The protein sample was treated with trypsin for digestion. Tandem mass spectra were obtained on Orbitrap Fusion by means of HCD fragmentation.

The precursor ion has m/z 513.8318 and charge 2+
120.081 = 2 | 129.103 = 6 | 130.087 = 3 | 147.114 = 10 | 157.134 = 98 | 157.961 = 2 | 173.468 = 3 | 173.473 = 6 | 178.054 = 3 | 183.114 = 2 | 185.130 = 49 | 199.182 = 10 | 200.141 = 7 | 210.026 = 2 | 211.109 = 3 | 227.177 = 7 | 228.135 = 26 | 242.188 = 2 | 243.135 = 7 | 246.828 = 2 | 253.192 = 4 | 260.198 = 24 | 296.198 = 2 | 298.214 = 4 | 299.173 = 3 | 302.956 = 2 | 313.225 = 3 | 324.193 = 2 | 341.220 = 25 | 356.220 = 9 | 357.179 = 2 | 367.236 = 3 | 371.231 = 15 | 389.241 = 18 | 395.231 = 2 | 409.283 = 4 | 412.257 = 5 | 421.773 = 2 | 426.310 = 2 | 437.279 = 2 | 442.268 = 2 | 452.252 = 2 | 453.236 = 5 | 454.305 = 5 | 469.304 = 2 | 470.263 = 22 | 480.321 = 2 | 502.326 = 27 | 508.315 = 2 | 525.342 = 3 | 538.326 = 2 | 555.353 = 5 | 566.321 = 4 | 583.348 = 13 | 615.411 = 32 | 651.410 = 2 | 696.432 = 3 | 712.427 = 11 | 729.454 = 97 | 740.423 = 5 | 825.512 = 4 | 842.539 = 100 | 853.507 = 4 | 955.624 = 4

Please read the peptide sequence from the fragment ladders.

From precursor m/z 513.8318 and charge 2+, the neutral mass comes to 1025.649 Da.

y series (read from the C-terminus; start 19.018, water plus a proton):
y1 147.114: +128.096 = K
y2 260.198: +113.084 = L/I
y3 389.241: +129.043 = E
y4 502.326: +113.085 = L/I
y5 615.411: +113.085 = L/I
y6 729.454: +114.043 = N
y7 842.539: +113.085 = L/I
y8 955.624: +113.085 = L/I
From the end of the y ladder to the whole peptide (MH+): 71.03 = A

With a proton (1.007) as the starting point, the b ladder from the N-terminus reads:
b2 185.130: +184.123 = a gap, perhaps A + L/I
b3 298.214: +113.084 = L/I
b4 412.257: +114.043 = N
b5 525.342: +113.085 = L/I

The spectrum matches ALINLLELK, whose calculated mass is 1025.648 Da. The mass differences alone cannot distinguish L from I.

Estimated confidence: 0.99
Assignments: y1-H2O at 129.10, y1-NH3 at 130.09, y1 at 147.11, a2 at 157.13, b2 at 185.13, int(LI-CO) at 199.18, int(IN-CO) at 200.14, int(LI) at 227.18, int(IN) at 228.14, y2-H2O at 242.19, int(LE) at 243.14, y2 at 260.20, b3 at 298.21, int(LIN) at 341.22, int(LLE) at 356.22, y3-H2O at 371.23, y3 at 389.24, b4-NH3 at 395.23, b4 at 412.26, y7 2+ at 421.77, int(LINL) at 454.31, int(LLEL) at 469.30, int(NLLE) at 470.26, y4 at 502.33, b5-NH3 at 508.32, b5 at 525.34, y5 at 615.41, y6-NH3 at 712.43, y6 at 729.45, y7-NH3 at 825.51, y7 at 842.54, y8 at 955.62